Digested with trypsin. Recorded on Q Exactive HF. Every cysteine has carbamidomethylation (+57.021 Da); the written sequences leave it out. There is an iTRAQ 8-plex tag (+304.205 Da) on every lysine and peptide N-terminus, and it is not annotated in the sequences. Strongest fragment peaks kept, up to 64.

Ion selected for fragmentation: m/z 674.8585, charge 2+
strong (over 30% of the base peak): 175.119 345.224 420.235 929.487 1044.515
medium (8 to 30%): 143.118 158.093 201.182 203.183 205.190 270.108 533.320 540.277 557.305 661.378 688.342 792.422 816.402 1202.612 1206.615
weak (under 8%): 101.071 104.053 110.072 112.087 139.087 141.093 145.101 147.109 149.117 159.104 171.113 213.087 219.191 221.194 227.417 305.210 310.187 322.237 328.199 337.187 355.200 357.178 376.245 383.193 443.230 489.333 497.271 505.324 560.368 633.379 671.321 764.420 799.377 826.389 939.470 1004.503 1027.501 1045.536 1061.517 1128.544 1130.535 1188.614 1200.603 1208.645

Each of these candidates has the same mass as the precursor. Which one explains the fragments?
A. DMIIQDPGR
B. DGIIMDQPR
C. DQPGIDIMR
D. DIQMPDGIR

Result: D, DIQMPDGIR.

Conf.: 0.99
Annotation: 101.071 -> immonium Q | 104.053 -> immonium M | 112.087 -> immonium R-NH3 | 143.118 -> int GI-CO | 158.093 -> y1-NH3 | 171.113 -> int GI | 175.119 -> y1 | 213.087 -> int PD | 270.108 -> int PDG | 305.210 -> whole tag | 328.199 -> y3-NH3 | 345.224 -> y3 | 383.193 -> int PDGI | 420.235 -> b1 | 443.230 -> y4-NH3 | 505.324 -> a2 | 533.320 -> b2 | 540.277 -> y5-NH3 | 557.305 -> y5 | 633.379 -> a3 | 661.378 -> b3 | 671.321 -> y6-NH3 | 688.342 -> y6 | 792.422 -> b4 | 799.377 -> y7-NH3 | 816.402 -> y7 | 929.487 -> y8 | 1004.503 -> b6 | 1061.517 -> b7